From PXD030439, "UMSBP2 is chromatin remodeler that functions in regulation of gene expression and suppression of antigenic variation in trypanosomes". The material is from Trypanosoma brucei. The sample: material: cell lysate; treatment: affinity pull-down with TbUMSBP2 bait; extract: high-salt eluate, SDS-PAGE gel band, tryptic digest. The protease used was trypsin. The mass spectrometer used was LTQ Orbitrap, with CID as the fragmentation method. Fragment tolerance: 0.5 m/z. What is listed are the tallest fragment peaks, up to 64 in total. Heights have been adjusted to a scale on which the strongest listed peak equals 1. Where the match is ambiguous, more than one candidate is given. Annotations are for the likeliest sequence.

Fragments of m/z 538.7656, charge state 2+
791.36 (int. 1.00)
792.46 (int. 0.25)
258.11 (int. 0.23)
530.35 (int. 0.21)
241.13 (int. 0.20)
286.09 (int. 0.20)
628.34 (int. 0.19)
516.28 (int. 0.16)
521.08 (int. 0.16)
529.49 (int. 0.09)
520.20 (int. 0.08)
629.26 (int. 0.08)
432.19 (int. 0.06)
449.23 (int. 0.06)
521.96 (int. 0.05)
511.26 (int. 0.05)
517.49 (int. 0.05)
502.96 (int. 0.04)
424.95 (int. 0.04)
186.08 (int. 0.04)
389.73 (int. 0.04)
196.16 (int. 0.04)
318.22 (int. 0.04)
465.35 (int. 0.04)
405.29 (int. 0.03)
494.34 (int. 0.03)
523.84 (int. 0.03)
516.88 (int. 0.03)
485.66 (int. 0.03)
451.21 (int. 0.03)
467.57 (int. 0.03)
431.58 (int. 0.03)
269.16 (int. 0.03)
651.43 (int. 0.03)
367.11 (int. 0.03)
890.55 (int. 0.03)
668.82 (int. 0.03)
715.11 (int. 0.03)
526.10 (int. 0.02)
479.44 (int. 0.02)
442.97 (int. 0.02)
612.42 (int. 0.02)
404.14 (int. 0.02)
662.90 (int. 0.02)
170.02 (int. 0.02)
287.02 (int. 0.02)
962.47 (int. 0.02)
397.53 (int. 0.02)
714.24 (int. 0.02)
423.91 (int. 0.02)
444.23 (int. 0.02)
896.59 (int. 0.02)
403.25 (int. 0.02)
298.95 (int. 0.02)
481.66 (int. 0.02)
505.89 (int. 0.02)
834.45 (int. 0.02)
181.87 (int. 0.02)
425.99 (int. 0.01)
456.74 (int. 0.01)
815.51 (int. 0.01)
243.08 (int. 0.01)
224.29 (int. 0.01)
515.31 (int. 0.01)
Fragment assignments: [(186.08, "y2-18"), (258.11, "a2"), (269.16, "b2-17"), (286.09, "b2"), (318.22, "y4"), (449.23, "b3"), (465.35, "y5"), (529.49, "precursor-18^2+"), (612.42, "b4"), (628.34, "y6"), (629.26, "y6 isotope"), (791.36, "y7"), (792.46, "y7 isotope"), (890.55, "y8")]
Putative peptide: WVYYFGGGK 0.99
Molecular formula: C55H69N11O12
Calculated mass: 1075.5127 Da
Precursor mass error: +3.6 ppm
Matched intensity: 53%
Backbone bonds with an ion: 5 of 8
Source protein: Pyruvate, phosphate dikinase (Tb11.02.4150, Q385E1)
Taxon: Trypanosoma brucei
Measured neutral mass: 1075.517 Da
Order not shown by the fragments: G6-K9